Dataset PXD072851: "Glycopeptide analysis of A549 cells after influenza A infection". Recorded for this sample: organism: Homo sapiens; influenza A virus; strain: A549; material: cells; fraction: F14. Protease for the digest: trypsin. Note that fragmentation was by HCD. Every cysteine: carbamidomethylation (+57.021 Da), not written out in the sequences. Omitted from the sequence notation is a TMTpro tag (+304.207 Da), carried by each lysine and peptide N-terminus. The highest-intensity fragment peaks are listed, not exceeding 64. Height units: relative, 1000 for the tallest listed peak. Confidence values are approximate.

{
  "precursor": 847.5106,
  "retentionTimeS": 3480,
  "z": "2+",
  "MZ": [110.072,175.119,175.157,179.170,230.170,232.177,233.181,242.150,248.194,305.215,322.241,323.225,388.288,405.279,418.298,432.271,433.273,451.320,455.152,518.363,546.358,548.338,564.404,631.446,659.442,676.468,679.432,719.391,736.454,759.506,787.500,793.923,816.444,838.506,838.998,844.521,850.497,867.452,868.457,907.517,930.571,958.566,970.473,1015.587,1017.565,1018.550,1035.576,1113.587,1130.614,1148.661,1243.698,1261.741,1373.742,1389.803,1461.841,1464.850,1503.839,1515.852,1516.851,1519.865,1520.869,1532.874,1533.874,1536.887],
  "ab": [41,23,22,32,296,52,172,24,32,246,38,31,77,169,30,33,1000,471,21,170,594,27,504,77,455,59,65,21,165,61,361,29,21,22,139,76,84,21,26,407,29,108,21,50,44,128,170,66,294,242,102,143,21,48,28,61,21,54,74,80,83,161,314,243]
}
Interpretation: QILQGNGDLK
Reliability: 99%
Elemental formula: C62[13C]14H130N16[15N]4O22 | Bond coverage: 9 of 9 | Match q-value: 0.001 | Observed mass: 1693.007 Da | Cleavage: one end was not made by the enzyme
Fragment annotation: y1 = 451.320, y2 = 564.404, y3 = 679.432, y4 = 736.454, y5 = 850.497, y6 = 907.517, y7 = 1035.576, y8 = 1148.661, y9 = 1261.741, b1 = 433.273, b2 = 546.358, b3 = 659.442, b4 = 787.500, b5 = 844.521, b6 = 958.566, b7 = 1015.587, b8 = 1130.614, b9 = 1243.698, y7-18 = 1017.565, y7-17 = 1018.550, b8-17 = 1113.587, a1 = 405.279, a2 = 518.363, a3 = 631.446, a4 = 759.506, a6 = 930.571, precursor-18(2+) = 838.506, precursor-17(2+) = 838.998, int. LQ = 242.150, intact tag = 305.215